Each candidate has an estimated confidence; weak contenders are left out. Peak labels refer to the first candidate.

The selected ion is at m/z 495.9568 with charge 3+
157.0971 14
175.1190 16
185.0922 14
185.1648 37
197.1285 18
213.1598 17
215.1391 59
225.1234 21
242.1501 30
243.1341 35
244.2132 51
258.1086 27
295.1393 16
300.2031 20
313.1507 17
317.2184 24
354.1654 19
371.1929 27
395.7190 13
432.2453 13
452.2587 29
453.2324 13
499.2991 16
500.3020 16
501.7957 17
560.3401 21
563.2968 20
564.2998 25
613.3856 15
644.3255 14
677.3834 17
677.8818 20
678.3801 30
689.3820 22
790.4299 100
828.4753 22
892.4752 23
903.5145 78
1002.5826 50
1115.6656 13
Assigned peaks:
ion	m/z
y3	317.2184
y4	432.2453
y5	560.3401
y6	689.3820
y7	790.4299
y7²⁺	395.7190
y8	903.5145
y8²⁺	452.2587
y9	1002.5826
y9²⁺	501.7957
y10	1115.6656
b2	242.1501
b3	371.1929
y12-H2O²⁺	677.8818
y12-NH3²⁺	678.3801
b2-NH3	225.1234
b3-NH3	354.1654
int(IV-CO)	185.1648
int(IT-H2O)	197.1285
int(IV)	213.1598
int(IT)	215.1391
int(EI)	243.1341
int(QE)	258.1086
Rank 1: IQEIVITEKDGIK
Probability correct: 99%
Runners-up: none
Modified residues: none
Chemical formula: C66H116N16O22
Precursor mass error: +2.4 ppm
Intensity explained: 69%
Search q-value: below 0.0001
Observed mass: 1484.849 Da
Order taken from the database: I1-Q2, G11-K13

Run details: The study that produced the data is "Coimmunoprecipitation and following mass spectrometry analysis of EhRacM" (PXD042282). The biological source of the sample is Entamoeba histolytica HM-1:IMSS. Conditions of this sample: strain: HM-1:IMSS; material: trophozoites; genotype: empty vector (pEhEx-HA mock); treatment: DSP crosslinking; medium: BIS medium; extract: anti-HA co-immunoprecipitation eluate. Peptides were produced with trypsin as the protease. Instrument: Orbitrap Fusion Lumos.